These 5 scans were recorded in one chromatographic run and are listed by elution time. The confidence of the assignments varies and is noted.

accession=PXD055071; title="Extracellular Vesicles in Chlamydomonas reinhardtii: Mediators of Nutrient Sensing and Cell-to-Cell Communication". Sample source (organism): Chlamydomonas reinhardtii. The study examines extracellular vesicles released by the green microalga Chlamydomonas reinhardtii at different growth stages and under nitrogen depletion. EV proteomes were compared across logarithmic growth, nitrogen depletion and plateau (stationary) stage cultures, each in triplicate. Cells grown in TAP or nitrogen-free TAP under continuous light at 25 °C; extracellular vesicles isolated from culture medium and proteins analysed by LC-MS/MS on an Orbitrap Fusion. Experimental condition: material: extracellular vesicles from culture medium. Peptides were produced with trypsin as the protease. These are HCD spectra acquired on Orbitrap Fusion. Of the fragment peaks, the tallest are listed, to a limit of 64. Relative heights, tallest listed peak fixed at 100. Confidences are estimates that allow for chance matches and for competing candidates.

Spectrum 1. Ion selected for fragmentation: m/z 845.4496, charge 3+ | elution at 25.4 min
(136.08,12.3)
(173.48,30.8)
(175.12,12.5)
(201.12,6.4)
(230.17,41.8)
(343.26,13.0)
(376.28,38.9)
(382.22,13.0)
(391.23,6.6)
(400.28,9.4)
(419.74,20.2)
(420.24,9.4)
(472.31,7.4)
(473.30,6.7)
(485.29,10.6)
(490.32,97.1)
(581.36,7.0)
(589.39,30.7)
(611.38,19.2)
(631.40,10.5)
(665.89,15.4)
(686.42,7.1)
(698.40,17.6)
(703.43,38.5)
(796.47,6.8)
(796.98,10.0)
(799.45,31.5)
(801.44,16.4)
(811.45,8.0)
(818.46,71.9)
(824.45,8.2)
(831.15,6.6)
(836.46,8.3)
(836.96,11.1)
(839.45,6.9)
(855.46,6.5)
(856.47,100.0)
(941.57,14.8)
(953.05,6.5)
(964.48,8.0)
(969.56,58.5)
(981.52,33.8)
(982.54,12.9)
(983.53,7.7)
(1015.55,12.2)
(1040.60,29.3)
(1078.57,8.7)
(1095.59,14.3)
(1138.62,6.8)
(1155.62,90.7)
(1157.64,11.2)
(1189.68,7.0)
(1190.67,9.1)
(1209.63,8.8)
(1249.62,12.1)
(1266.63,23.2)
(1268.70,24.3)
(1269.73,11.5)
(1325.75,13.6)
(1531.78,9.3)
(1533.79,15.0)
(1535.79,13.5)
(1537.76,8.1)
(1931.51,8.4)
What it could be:
1. (tmt)-LGPNSTGIADLGNNYN(deam)NVNK(tmt) 98%
Precursor error: +3.6 ppm | Order not shown by the fragments: P3-N4
Fragment matches:
(136.08,12.3) [imm(Y)]
(173.48,30.8) [none]
(175.12,12.5) [none]
(201.12,6.4) [none]
(230.17,41.8) [intact tag]
(343.26,13.0) [b1]
(376.28,38.9) [y1]
(382.22,13.0) [none]
(391.23,6.6) [none]
(400.28,9.4) [b2]
(419.74,20.2) [none]
(420.24,9.4) [none]
(472.31,7.4) [none]
(473.30,6.7) [y2-NH3]
(485.29,10.6) [none]
(490.32,97.1) [y2]
(581.36,7.0) [none]
(589.39,30.7) [y3]
(611.38,19.2) [b4]
(631.40,10.5) [none]
(665.89,15.4) [none]
(686.42,7.1) [y4-NH3]
(698.40,17.6) [b5]
(703.43,38.5) [y4]
(796.47,6.8) [none]
(796.98,10.0) [none]
(799.45,31.5) [b6]
(801.44,16.4) [y5-NH3]
(811.45,8.0) [none]
(818.46,71.9) [y5]
(824.45,8.2) [none]
(831.15,6.6) [none]
(836.46,8.3) [none]
(836.96,11.1) [none]
(839.45,6.9) [prec-H2O³⁺]
(855.46,6.5) [none]
(856.47,100.0) [b7]
(941.57,14.8) [none]
(953.05,6.5) [none]
(964.48,8.0) [none]
(969.56,58.5) [b8]
(981.52,33.8) [y6]
(982.54,12.9) [none]
(983.53,7.7) [none]
(1015.55,12.2) [none]
(1040.60,29.3) [b9]
(1078.57,8.7) [none]
(1095.59,14.3) [none]
(1138.62,6.8) [none]
(1155.62,90.7) [b10]
(1157.64,11.2) [none]
(1189.68,7.0) [none]
(1190.67,9.1) [none]
(1209.63,8.8) [none]
(1249.62,12.1) [y9-NH3]
(1266.63,23.2) [y9]
(1268.70,24.3) [b11]
(1269.73,11.5) [none]
(1325.75,13.6) [b12]
(1531.78,9.3) [none]
(1533.79,15.0) [none]
(1535.79,13.5) [b14-H2O]
(1537.76,8.1) [none]
(1931.51,8.4) [none]

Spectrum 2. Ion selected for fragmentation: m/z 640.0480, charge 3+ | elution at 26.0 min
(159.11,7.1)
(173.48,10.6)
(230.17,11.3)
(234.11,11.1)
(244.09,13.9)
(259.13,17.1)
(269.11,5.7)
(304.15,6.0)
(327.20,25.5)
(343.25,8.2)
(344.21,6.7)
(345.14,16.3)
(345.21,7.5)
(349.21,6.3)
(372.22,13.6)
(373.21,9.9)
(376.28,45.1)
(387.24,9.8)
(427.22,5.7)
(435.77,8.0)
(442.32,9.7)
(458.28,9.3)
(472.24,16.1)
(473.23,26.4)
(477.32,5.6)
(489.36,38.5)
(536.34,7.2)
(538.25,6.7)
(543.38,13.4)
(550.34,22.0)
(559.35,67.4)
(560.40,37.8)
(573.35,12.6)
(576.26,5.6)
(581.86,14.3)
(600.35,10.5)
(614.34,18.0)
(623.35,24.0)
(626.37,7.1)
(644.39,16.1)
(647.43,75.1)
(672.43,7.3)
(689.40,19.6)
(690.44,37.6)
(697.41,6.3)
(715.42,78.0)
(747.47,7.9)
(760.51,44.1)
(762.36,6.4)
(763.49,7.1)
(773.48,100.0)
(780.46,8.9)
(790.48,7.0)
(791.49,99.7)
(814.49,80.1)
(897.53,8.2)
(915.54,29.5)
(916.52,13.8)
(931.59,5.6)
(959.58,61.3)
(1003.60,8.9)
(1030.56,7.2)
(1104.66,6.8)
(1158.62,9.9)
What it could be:
1. (tmt)-ALETAVTN(deam)QLSAIK(tmt) 95%
Precursor error: +1.7 ppm | Order not shown by the fragments: A1-T4
Fragment matches:
(159.11,7.1) [none]
(173.48,10.6) [none]
(230.17,11.3) [intact tag]
(234.11,11.1) [none]
(244.09,13.9) [none]
(259.13,17.1) [none]
(269.11,5.7) [none]
(304.15,6.0) [none]
(327.20,25.5) [none]
(343.25,8.2) [none]
(344.21,6.7) [none]
(345.14,16.3) [int. TN(deam)Q]
(345.21,7.5) [none]
(349.21,6.3) [none]
(372.22,13.6) [none]
(373.21,9.9) [int. TAVT]
(376.28,45.1) [y1]
(387.24,9.8) [none]
(427.22,5.7) [none]
(435.77,8.0) [none]
(442.32,9.7) [none]
(458.28,9.3) [none]
(472.24,16.1) [none]
(473.23,26.4) [none]
(477.32,5.6) [none]
(489.36,38.5) [y2]
(536.34,7.2) [none]
(538.25,6.7) [none]
(543.38,13.4) [y3-NH3]
(550.34,22.0) [none]
(559.35,67.4) [none]
(560.40,37.8) [y3]
(573.35,12.6) [none]
(576.26,5.6) [none]
(581.86,14.3) [none]
(600.35,10.5) [none]
(614.34,18.0) [none]
(623.35,24.0) [none]
(626.37,7.1) [b4-H2O]
(644.39,16.1) [b4]
(647.43,75.1) [y4]
(672.43,7.3) [none]
(689.40,19.6) [none]
(690.44,37.6) [none]
(697.41,6.3) [b5-H2O]
(715.42,78.0) [b5]
(747.47,7.9) [none]
(760.51,44.1) [y5]
(762.36,6.4) [none]
(763.49,7.1) [none]
(773.48,100.0) [none]
(780.46,8.9) [none]
(790.48,7.0) [none]
(791.49,99.7) [none]
(814.49,80.1) [b6]
(897.53,8.2) [b7-H2O]
(915.54,29.5) [b7]
(916.52,13.8) [none]
(931.59,5.6) [none]
(959.58,61.3) [none]
(1003.60,8.9) [y7]
(1030.56,7.2) [b8]
(1104.66,6.8) [y8]
(1158.62,9.9) [b9]

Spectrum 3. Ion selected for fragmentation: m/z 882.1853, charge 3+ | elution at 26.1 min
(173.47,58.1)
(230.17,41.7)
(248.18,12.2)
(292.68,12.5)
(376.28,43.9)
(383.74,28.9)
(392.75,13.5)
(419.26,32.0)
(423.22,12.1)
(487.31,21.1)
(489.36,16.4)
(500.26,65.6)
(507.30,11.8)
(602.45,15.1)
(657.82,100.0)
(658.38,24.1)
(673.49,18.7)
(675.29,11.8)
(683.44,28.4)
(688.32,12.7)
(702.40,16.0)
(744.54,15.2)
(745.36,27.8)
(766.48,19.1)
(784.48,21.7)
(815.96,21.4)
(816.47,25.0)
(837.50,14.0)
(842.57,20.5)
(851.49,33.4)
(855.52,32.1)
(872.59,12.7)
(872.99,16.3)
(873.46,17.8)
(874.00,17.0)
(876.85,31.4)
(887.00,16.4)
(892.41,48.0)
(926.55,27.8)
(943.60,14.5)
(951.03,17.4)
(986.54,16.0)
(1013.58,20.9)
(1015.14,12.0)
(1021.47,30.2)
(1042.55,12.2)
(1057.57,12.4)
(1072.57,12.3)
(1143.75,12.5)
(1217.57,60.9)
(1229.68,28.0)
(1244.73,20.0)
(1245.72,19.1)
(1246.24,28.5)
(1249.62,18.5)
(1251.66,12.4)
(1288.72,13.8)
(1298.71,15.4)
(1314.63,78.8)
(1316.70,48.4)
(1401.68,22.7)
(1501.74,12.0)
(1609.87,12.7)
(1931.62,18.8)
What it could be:
1. (tmt)-TW(kyn)QGK(tmt)PENVQAAQAALLK(tmt) 35%
Fragment matches:
(173.47,58.1) [none]
(230.17,41.7) [intact tag]
(248.18,12.2) [none]
(292.68,12.5) [none]
(376.28,43.9) [y1]
(383.74,28.9) [none]
(392.75,13.5) [none]
(419.26,32.0) [none]
(423.22,12.1) [none]
(487.31,21.1) [none]
(489.36,16.4) [y2]
(500.26,65.6) [none]
(507.30,11.8) [none]
(602.45,15.1) [y3]
(657.82,100.0) [none]
(658.38,24.1) [none]
(673.49,18.7) [y4]
(675.29,11.8) [none]
(683.44,28.4) [none]
(688.32,12.7) [none]
(702.40,16.0) [b8²⁺]
(744.54,15.2) [y5]
(745.36,27.8) [none]
(766.48,19.1) [none]
(784.48,21.7) [none]
(815.96,21.4) [b10²⁺]
(816.47,25.0) [b10²⁺ isotope]
(837.50,14.0) [none]
(842.57,20.5) [none]
(851.49,33.4) [b11²⁺]
(855.52,32.1) [none]
(872.59,12.7) [y6]
(872.99,16.3) [none]
(873.46,17.8) [none]
(874.00,17.0) [none]
(876.85,31.4) [none]
(887.00,16.4) [b12²⁺]
(892.41,48.0) [none]
(926.55,27.8) [none]
(943.60,14.5) [y7]
(951.03,17.4) [b13²⁺]
(986.54,16.0) [b14²⁺]
(1013.58,20.9) [none]
(1015.14,12.0) [none]
(1021.47,30.2) [none]
(1042.55,12.2) [none]
(1057.57,12.4) [none]
(1072.57,12.3) [none]
(1143.75,12.5) [none]
(1217.57,60.9) [none]
(1229.68,28.0) [none]
(1244.73,20.0) [none]
(1245.72,19.1) [none]
(1246.24,28.5) [none]
(1249.62,18.5) [none]
(1251.66,12.4) [none]
(1288.72,13.8) [none]
(1298.71,15.4) [none]
(1314.63,78.8) [none]
(1316.70,48.4) [none]
(1401.68,22.7) [none]
(1501.74,12.0) [none]
(1609.87,12.7) [none]
(1931.62,18.8) [none]

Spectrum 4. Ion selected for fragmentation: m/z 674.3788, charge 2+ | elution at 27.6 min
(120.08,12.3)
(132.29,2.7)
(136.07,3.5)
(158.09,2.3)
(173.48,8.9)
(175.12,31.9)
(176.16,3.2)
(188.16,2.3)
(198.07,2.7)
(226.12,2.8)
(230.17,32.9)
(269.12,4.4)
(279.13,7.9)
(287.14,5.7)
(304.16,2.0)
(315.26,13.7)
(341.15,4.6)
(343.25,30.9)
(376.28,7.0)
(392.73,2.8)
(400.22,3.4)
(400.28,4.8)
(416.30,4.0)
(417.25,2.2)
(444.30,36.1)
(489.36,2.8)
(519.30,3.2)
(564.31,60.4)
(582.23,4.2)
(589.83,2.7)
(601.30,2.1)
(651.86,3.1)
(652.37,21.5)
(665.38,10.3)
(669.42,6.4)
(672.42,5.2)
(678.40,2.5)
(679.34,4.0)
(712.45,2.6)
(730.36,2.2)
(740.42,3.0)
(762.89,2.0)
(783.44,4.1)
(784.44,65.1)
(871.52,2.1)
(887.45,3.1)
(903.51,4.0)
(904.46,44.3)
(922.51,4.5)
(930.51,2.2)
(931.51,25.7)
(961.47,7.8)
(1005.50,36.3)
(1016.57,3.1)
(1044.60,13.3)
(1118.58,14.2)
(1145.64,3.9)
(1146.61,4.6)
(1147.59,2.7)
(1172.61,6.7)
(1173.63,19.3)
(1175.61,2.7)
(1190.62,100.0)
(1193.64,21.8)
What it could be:
1. (tmt)-LTPQDFLER 99%
Precursor error: +2.5 ppm | Cleavage: one end was not made by the enzyme | Order not shown by the fragments: P3-Q4
Fragment matches:
(120.08,12.3) [imm(F)]
(132.29,2.7) [none]
(136.07,3.5) [none]
(158.09,2.3) [y1-NH3]
(173.48,8.9) [none]
(175.12,31.9) [y1]
(176.16,3.2) [none]
(188.16,2.3) [none]
(198.07,2.7) [none]
(226.12,2.8) [int. PQ]
(230.17,32.9) [intact tag]
(269.12,4.4) [none]
(279.13,7.9) [none]
(287.14,5.7) [y2-NH3]
(304.16,2.0) [y2]
(315.26,13.7) [a1]
(341.15,4.6) [int. PQD]
(343.25,30.9) [b1]
(376.28,7.0) [none]
(392.73,2.8) [none]
(400.22,3.4) [y3-NH3]
(400.28,4.8) [none]
(416.30,4.0) [a2]
(417.25,2.2) [y3]
(444.30,36.1) [b2]
(489.36,2.8) [none]
(519.30,3.2) [none]
(564.31,60.4) [y4]
(582.23,4.2) [none]
(589.83,2.7) [none]
(601.30,2.1) [int. PQDFL]
(651.86,3.1) [none]
(652.37,21.5) [none]
(665.38,10.3) [prec-H2O²⁺]
(669.42,6.4) [b4]
(672.42,5.2) [none]
(678.40,2.5) [none]
(679.34,4.0) [y5]
(712.45,2.6) [none]
(730.36,2.2) [none]
(740.42,3.0) [none]
(762.89,2.0) [none]
(783.44,4.1) [none]
(784.44,65.1) [b5]
(871.52,2.1) [none]
(887.45,3.1) [none]
(903.51,4.0) [a6]
(904.46,44.3) [y7]
(922.51,4.5) [none]
(930.51,2.2) [none]
(931.51,25.7) [b6]
(961.47,7.8) [none]
(1005.50,36.3) [y8]
(1016.57,3.1) [none]
(1044.60,13.3) [b7]
(1118.58,14.2) [none]
(1145.64,3.9) [a8]
(1146.61,4.6) [none]
(1147.59,2.7) [none]
(1172.61,6.7) [none]
(1173.63,19.3) [b8]
(1175.61,2.7) [none]
(1190.62,100.0) [none]
(1193.64,21.8) [none]

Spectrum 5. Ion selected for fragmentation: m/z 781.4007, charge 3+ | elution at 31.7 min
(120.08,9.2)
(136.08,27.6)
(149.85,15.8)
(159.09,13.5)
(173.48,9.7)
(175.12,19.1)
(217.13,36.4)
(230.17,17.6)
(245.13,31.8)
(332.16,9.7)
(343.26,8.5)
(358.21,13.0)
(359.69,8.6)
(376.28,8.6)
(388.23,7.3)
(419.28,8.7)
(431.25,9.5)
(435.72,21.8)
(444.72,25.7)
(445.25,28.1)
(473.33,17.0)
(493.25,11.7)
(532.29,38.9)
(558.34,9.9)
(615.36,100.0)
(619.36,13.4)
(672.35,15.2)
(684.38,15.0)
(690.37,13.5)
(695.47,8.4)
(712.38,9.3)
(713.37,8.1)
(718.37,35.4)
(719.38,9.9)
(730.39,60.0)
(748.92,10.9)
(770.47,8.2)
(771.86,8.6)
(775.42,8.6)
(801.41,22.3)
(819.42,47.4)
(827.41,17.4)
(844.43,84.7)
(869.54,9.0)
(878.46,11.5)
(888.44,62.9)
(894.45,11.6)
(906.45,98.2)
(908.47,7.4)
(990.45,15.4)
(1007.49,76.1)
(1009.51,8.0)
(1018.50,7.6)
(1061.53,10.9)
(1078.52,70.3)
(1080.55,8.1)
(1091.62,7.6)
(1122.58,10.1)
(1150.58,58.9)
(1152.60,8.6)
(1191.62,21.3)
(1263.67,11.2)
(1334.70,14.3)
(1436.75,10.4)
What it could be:
1. (tmt)-SNTWTSPFLAYNN(deam)GLGGGVR isolated at M+1 90%
Order not shown by the fragments: S1-N2, P7-F8, G17-V19
Fragment matches:
(120.08,9.2) [imm(F)]
(136.08,27.6) [imm(Y)]
(149.85,15.8) [none]
(159.09,13.5) [imm(W)]
(173.48,9.7) [none]
(175.12,19.1) [y1]
(217.13,36.4) [int. PF-CO]
(230.17,17.6) [intact tag]
(245.13,31.8) [int. PF]
(332.16,9.7) [int. SPF]
(343.26,8.5) [none]
(358.21,13.0) [int. PFL]
(359.69,8.6) [none]
(376.28,8.6) [none]
(388.23,7.3) [y4]
(419.28,8.7) [none]
(431.25,9.5) [b2]
(435.72,21.8) [none]
(444.72,25.7) [none]
(445.25,28.1) [y5]
(473.33,17.0) [none]
(493.25,11.7) [none]
(532.29,38.9) [b3]
(558.34,9.9) [y6]
(615.36,100.0) [y7]
(619.36,13.4) [none]
(672.35,15.2) [none]
(684.38,15.0) [none]
(690.37,13.5) [a4]
(695.47,8.4) [none]
(712.38,9.3) [none]
(713.37,8.1) [none]
(718.37,35.4) [b4]
(719.38,9.9) [none]
(730.39,60.0) [y8]
(748.92,10.9) [none]
(770.47,8.2) [none]
(771.86,8.6) [none]
(775.42,8.6) [none]
(801.41,22.3) [b5-H2O]
(819.42,47.4) [b5]
(827.41,17.4) [y9-NH3]
(844.43,84.7) [y9]
(869.54,9.0) [none]
(878.46,11.5) [a6]
(888.44,62.9) [b6-H2O]
(894.45,11.6) [none]
(906.45,98.2) [b6]
(908.47,7.4) [none]
(990.45,15.4) [none]
(1007.49,76.1) [y10]
(1009.51,8.0) [none]
(1018.50,7.6) [none]
(1061.53,10.9) [none]
(1078.52,70.3) [y11]
(1080.55,8.1) [none]
(1091.62,7.6) [none]
(1122.58,10.1) [a8]
(1150.58,58.9) [b8]
(1152.60,8.6) [none]
(1191.62,21.3) [y12]
(1263.67,11.2) [b9]
(1334.70,14.3) [b10]
(1436.75,10.4) [none]